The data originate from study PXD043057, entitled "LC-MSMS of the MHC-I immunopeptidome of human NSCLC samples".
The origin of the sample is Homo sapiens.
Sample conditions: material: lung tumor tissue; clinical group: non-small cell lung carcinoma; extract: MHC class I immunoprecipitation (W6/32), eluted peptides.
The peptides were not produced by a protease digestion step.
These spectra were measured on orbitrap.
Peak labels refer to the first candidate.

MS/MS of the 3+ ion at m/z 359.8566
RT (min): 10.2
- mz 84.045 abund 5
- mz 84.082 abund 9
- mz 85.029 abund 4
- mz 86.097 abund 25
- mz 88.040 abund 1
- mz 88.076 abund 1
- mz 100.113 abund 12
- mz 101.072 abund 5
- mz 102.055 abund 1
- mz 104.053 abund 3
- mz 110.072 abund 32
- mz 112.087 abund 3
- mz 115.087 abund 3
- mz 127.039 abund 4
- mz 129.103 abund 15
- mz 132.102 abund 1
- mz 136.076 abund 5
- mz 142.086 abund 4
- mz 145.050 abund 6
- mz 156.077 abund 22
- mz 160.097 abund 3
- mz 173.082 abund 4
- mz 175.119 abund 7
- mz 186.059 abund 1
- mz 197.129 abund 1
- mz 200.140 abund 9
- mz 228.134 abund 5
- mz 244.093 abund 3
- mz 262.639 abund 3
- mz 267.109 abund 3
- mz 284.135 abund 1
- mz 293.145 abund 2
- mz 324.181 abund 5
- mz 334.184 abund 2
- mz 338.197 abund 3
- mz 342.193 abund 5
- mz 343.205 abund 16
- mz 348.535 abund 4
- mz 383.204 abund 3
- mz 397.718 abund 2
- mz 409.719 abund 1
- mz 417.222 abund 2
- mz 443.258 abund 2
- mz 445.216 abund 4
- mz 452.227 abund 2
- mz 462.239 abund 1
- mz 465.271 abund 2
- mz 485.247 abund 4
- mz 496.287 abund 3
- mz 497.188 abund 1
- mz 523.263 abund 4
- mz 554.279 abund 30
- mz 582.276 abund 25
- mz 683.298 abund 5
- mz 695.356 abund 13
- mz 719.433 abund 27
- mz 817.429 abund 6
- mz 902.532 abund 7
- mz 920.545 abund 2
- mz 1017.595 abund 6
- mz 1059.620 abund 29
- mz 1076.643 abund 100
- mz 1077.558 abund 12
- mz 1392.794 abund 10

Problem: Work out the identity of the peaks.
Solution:
156.077,y_1 +H
284.135,y_2 +Q
383.204,y_3 +V
496.287,y_4 +L
445.216,b_4
582.276,b_5 +H
695.356,b_6 +L
397.718,b_7^2 +V
267.109,y_2-NH3
417.222,a_4
554.279,a_5
1077.558,precursor
452.227,internal NSHL
84.045,immonium Q-NH3
86.097,immonium L/I
101.072,immonium Q
110.072,immonium H
112.087,immonium R-NH3

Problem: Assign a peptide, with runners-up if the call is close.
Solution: SRNSHLVQH
Match confidence: confident